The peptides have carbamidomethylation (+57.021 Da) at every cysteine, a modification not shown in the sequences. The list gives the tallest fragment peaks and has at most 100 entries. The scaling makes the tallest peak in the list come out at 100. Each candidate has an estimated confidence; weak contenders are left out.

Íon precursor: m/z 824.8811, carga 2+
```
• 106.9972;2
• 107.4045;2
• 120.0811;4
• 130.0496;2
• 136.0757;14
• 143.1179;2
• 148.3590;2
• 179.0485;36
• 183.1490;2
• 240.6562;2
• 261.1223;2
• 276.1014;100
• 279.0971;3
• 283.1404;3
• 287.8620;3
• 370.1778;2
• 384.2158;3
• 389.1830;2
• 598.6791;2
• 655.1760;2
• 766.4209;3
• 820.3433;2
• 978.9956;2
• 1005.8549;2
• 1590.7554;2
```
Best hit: unknown
Neutral mass: 1647.748 Da

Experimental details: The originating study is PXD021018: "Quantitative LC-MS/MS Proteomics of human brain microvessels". Organism of origin: Homo sapiens. Recorded for this sample: material: brain microvessels; extract: tryptic peptides (FASP). Protease: trypsin. Measured on Q Exactive HF (HCD).